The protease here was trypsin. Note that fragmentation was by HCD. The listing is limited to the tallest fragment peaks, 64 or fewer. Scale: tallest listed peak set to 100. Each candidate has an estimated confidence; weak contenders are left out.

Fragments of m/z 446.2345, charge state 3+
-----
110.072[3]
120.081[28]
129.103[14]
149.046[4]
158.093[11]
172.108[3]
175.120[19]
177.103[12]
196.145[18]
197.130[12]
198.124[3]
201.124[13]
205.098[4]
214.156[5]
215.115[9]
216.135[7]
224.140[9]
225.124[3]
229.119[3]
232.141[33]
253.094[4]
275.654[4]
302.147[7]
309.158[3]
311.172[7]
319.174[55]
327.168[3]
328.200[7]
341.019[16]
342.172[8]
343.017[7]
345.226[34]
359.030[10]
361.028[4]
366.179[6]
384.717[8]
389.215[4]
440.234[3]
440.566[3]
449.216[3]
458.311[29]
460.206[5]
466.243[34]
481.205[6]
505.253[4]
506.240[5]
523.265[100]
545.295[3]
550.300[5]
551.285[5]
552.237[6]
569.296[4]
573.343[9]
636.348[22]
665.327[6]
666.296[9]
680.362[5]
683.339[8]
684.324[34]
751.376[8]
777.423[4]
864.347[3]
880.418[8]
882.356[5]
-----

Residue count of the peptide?
Peptide length = 12 residues.

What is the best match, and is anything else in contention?
QLSKEDLGFSGR - confident, 99%

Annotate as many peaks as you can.
y1 at 175.120; y2 at 232.141; y3 at 319.174; y4 at 466.243; y5 at 523.265; y6 at 636.348; y7 at 751.376; y8 at 880.418; y1-NH3 at 158.093; y2-NH3 at 215.115; y3-NH3 at 302.147; y4-NH3 at 449.216; y5-H2O at 505.253; y5-NH3 at 506.240; b2-H2O at 224.140; b2-NH3 at 225.124; b3-H2O at 311.172; b5-NH3 at 569.296; b6-H2O at 683.339; b6-NH3 at 684.324; b6-H2O 2+ at 342.172; a2 at 214.156; prec-H2O 3+ at 440.234; internal GF-CO at 177.103; internal SK-H2O at 198.124; internal LS at 201.124; internal GF at 205.098; internal SK at 216.135; internal DL at 229.119; internal SKED at 460.206; F immonium at 120.081; prec-H2O 3+ M+1 at 440.566

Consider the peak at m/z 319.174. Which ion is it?
m/z 319.174 = y3; the last 3 residues (SGR), charge 1+.

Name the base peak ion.
That's y5 at m/z 523.265, in other words the last 5 residues (GFSGR), charge 1+.